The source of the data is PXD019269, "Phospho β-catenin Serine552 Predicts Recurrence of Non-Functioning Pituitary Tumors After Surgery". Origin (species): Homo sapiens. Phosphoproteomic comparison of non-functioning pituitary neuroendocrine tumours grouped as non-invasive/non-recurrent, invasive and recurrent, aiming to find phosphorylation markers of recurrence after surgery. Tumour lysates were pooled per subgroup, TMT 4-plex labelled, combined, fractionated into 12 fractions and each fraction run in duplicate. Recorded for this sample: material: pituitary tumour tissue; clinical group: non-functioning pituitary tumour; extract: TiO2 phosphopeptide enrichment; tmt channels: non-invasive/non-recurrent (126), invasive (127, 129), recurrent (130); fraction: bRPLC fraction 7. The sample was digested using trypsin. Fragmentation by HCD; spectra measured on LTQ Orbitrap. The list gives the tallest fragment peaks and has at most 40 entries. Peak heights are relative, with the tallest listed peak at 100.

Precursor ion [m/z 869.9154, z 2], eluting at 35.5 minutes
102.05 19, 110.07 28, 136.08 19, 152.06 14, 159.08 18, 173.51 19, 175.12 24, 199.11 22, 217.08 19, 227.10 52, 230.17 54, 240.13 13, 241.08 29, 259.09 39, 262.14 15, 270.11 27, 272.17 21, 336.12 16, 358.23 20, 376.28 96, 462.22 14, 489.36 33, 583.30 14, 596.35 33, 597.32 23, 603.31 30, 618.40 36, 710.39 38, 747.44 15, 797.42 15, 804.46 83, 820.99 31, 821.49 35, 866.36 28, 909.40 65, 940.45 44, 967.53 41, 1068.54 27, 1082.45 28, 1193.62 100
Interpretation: ASEEEPEYGEEIK(+229.16)
How sure: near certain
Modified residues: a TMT 6/10/11-plex tag on K13 | Elemental formula: C72[13C]4H116N15[15N]O30 | Intensity explained: 44% | Cleavages seen: 8 of 12 | Precursor neutral mass: 1737.816 Da | Order not fixed by the main ion series: A1-S2, P6-E7
Peak identities:
- E immonium, 102.05
- Y immonium, 136.08
- b2, 159.08
- whole tag, 230.17
- b3-H2O, 270.11
- y1, 376.28
- y2, 489.36
- y8++, 597.32
- y3, 618.40
- y4, 747.44
- y5, 804.46
- y6, 967.53
- y8, 1193.62